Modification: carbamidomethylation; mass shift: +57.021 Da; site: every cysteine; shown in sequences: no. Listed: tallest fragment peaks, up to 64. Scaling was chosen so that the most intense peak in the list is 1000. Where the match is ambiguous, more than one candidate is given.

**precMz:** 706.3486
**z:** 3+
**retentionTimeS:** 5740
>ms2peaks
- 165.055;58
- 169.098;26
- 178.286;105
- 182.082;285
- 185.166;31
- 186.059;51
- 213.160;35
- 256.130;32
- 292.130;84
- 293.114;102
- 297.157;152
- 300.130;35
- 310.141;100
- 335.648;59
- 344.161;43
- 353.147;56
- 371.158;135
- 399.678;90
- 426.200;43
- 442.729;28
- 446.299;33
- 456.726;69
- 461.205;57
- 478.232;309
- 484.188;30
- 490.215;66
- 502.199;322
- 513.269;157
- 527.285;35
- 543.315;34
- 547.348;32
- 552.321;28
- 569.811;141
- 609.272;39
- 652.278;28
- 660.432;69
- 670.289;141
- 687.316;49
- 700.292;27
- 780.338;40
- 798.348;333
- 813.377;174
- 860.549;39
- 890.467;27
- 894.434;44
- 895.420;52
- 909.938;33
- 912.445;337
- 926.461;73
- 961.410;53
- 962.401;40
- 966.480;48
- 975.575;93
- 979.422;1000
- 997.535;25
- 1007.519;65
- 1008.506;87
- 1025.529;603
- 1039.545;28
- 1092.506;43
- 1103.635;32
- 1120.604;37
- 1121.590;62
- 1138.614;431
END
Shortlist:
- IVDAQGNDVLIPGTDMPAQY (very high, 99%)
Modifications: none | Chemical formula: C92H145N23O32S | Calculated mass: 2116.0147 Da | Precursor error: +4.4 ppm | Intensity explained: 69% | Protein: DNA-directed RNA polymerase subunit beta' (rpoC, P0A8T8) | Organism: Escherichia coli | Observed mass: 2116.024 Da
Peaks accounted for: 169.098 is PA internal; 182.082 is y1; 185.166 is a2; 213.160 is b2; 256.130 is PGT internal; 292.130 is y2-H2O; 293.114 is y2-NH3; 297.157 is PAQ internal; 300.130 is QGN internal; 310.141 is y2; 371.158 is PGTD internal; 461.205 is y4-NH3; 478.232 is y4; 502.199 is PGTDM internal; 527.285 is b5; 609.272 is y5; 813.377 is b8; 894.434 is b9-H2O; 895.420 is b9-NH3; 912.445 is b9; 961.410 is y9-H2O; 962.401 is y9-NH3; 979.422 is y9; 997.535 is a10; 1007.519 is b10-H2O; 1008.506 is b10-NH3; 1025.529 is b10; 1092.506 is y10; 1120.604 is b11-H2O; 1121.590 is b11-NH3; 1138.614 is b11

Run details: Sample: Escherichia coli. Enzymatic digestion was performed using trypsin. The mass spectrometer used was Orbitrap Fusion Lumos, with HCD as the fragmentation method.